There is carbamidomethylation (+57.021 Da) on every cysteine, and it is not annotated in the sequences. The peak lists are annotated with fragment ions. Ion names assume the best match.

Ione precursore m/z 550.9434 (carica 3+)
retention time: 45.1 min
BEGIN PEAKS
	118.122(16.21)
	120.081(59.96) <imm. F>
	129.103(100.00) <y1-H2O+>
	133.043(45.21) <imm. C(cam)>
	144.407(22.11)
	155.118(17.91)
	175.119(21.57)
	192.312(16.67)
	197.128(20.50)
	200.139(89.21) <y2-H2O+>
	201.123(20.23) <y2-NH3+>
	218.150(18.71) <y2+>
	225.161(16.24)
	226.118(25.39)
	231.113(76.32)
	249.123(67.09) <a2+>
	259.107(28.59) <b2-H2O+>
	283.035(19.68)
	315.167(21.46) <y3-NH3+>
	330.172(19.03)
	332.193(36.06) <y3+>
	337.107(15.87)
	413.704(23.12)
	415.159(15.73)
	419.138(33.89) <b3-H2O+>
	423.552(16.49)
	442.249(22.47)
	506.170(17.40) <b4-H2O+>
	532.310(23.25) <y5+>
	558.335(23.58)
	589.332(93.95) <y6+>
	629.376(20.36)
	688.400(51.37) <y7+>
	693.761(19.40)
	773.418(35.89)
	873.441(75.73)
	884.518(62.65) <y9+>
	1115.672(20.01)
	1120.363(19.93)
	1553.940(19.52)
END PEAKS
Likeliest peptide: EFCSDKPVVGSLNAK
Match confidence: strong
Alternatives: -
Modifications: only the fixed ones
Elemental formula: C71H115N19O24S
Mass error: +0.0 ppm
Intensity explained: 56%
Cleavages seen: 6 of 14
Stretches of unproven order: E1-K6, P7-V8, S11-L12, A14-K15

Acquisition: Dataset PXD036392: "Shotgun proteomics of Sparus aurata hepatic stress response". Species of origin: Sparus aurata. Experimental condition: material: liver; trial: net handling; time: 45 days. Digestion protease: trypsin. Which instrument? Q Exactive.